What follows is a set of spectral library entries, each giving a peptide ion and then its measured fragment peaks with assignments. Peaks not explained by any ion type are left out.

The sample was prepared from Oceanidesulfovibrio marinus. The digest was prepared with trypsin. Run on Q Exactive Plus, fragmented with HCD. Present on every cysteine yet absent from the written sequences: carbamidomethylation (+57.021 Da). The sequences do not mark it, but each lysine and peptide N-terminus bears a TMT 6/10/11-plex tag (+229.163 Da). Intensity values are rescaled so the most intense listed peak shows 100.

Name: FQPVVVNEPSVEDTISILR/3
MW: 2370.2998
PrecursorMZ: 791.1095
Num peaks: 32
102.055 11 Imm-E
120.081 26 Imm-F
157.097 10 internal-PS-CO
167.081 13 internal-PS-H2O
175.119 19 y1
185.092 20 internal-PS
214.118 26 internal-VN
216.098 13 internal-NE-CO
226.082 23 internal-NE-H2O
227.102 19 internal-EP
229.118 20 internal-VE
230.170 21 whole tag
244.093 31 internal-NE
288.202 13 y2
343.161 13 internal-VNE
377.238 10 b1
488.319 19 y4
505.297 62 b2
601.403 10 y5
615.340 31 y11++
701.418 76 b4
702.445 22 y6
772.491 9 a5
800.486 100 b5
817.477 27 y7
899.555 37 b6
946.520 44 y8
1013.597 12 b7
1045.592 16 y9
1132.620 20 y10
1142.641 32 b8
1229.673 86 y11
Reliability: confident

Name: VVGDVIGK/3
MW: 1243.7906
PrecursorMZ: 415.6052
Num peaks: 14
171.112 1 internal-IG
230.170 22 whole tag
273.694 3 y3++
301.243 3 a1
329.238 9 b1
376.275 26 y1
428.307 5 b2
433.297 100 y2
485.328 20 b3
528.372 1 y3-H2O
546.381 14 y3
600.355 77 b4
671.426 4 a5
699.424 29 b5
Reliability: confident

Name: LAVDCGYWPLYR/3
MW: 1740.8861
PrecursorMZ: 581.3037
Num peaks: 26
133.043 10 Imm-C(cam)
136.076 100 Imm-Y
158.092 5 y1-NH3
159.091 88 Imm-W
175.119 42 y1
183.149 11 internal-PL-CO
211.144 9 internal-PL
230.170 20 whole tag
274.663 16 y4++
321.155 7 y2-NH3
338.182 9 y2
343.254 11 b1
359.189 4 y5-NH3++
414.291 28 b2
451.266 8 y3
513.359 28 b3
531.290 6 y4-NH3
548.318 98 y4
628.387 26 b4
734.398 35 y5
788.414 10 b5
845.438 40 b6
897.461 5 y6
954.483 7 y7
980.507 13 a7
1008.503 17 b7
Reliability: confident

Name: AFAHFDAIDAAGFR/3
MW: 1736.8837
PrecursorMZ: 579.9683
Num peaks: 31
110.072 100 Imm-H
120.081 39 Imm-F
158.092 4 y1-NH3
175.119 15 y1
230.170 14 whole tag
263.102 6 internal-FD
273.212 2 a1
301.207 5 b1
305.160 3 y2-NH3
328.689 47 b4++
334.139 5 internal-FDA
362.182 4 y3-NH3
379.208 4 y3
400.160 2 internal-HFD
402.223 7 b5++
433.219 2 y4-NH3
448.275 16 b2
450.246 6 y4
459.737 77 b6++
491.318 8 a3
495.255 20 b7++
519.313 80 b3
521.282 32 y5
609.311 7 b9++
628.377 6 a4
636.309 28 y6
656.371 17 b4
749.394 12 y7
820.431 17 y8
935.458 23 y9
1082.526 12 y10
Reliability: confident

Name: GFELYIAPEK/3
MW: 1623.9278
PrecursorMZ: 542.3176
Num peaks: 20
120.081 17 Imm-F
136.076 99 Imm-Y
199.107 8 internal-PE-CO
227.102 5 internal-PE
230.170 22 whole tag
301.688 86 y3++
337.207 7 y4++
376.275 51 y1
487.307 3 y2-H2O
505.317 31 y2
563.302 25 b3
602.370 100 y3
648.390 5 a4
673.407 24 y4
676.386 78 b4
786.490 3 y5
811.455 10 a5
839.449 72 b5
952.533 11 b6
1023.569 5 b7
Reliability: confident

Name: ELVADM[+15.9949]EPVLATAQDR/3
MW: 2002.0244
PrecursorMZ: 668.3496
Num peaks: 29
102.055 12 Imm-E
169.133 100 internal-PV-CO
175.119 47 y1
187.071 12 internal-AD
197.128 46 internal-PV
230.170 15 whole tag
259.074 8 internal-M[+15.9949]E-H2O
263.069 21 internal-DM[+15.9949]
277.085 18 internal-M[+15.9949]E
310.212 13 internal-PVL
334.106 20 internal-ADM[+15.9949]
359.212 9 b1
392.112 10 internal-DM[+15.9949]E
418.204 8 y3
472.292 23 b2
485.766 16 y9++
489.241 18 y4
571.365 68 b3
590.289 43 y5
642.402 41 b4
661.326 71 y6
757.429 73 b5
774.410 80 y7
840.465 9 b6-CH4SO
873.479 16 y8
904.465 17 b6
969.508 18 b7-CH4SO
970.529 72 y9
1033.507 55 b7
Reliability: confident